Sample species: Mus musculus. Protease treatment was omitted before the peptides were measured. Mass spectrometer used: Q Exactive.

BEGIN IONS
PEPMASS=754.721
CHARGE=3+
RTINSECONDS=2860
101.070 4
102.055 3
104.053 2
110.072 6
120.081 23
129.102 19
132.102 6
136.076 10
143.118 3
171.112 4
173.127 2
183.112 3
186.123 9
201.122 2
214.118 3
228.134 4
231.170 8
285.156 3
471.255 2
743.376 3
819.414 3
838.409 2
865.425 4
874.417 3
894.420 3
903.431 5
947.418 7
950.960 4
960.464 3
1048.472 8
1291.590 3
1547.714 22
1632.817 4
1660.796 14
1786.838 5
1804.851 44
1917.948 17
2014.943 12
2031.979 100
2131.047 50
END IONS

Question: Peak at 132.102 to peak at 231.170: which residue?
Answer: The separation is 99.068, consistent with valine (V) at residue mass 99.068.

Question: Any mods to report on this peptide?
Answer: No modification to report.

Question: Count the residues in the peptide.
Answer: The peptide is 21 residues long.

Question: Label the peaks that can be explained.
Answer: 132.102 (y1) | 231.170 (y2) | 1048.472 (b9) | 1291.590 (b11) | 1547.714 (b14) | 1660.796 (b15) | 874.417 (b16(2+)) | 1804.851 (b17) | 1917.948 (b18) | 2031.979 (b19) | 2131.047 (b20) | 1786.838 (b17-18) | 894.420 (b17-17(2+)) | 950.960 (b18-17(2+)) | 2014.943 (b19-17) | 143.118 (internal-GL-28) | 171.112 (internal-GL) | 173.127 (internal-IS-28) | 183.112 (internal-IS-18) | 186.123 (internal-NV-28) | 201.122 (internal-IS) | 214.118 (internal-NV) | 228.134 (internal-LN) | 285.156 (internal-GLN) | 101.070 (immonium Q) | 120.081 (immonium F)

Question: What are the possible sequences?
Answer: FNDSQRQATKDAGQISGLNVL
Confidence: very strong
Next best: -

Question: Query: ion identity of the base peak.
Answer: m/z 2031.979 is due to b19, that is, the first 19 residues (FNDSQRQATKDAGQISGLN), charge 1+.